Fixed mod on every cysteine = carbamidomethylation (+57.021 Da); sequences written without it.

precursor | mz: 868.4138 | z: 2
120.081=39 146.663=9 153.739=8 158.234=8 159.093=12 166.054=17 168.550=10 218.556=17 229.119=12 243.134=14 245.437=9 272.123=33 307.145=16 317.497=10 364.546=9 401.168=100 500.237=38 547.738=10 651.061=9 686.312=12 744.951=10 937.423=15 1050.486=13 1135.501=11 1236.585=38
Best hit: [Carbamyl]-DLEVWIEQLMECK
Probability correct: 90%
Close rivals: none
Elemental formula: C75H118N18O25S2 | Bond coverage: 6 of 12 | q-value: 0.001 | Measured neutral mass: 1734.813 Da | Stretches of unproven order: D1-L2, E7-E11, C12-K13
What each peak is:
307.145: y2
937.423: y7
1050.486: y8
1236.585: y9
272.123: b2
401.168: b3
500.237: b4
686.312: b5
229.119: internal EV
243.134: internal LE
159.093: W immonium

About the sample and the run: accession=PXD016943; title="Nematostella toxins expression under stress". The sample derives from Nematostella vectensis. enzyme=trypsin. Acquisition: HCD on Q Exactive.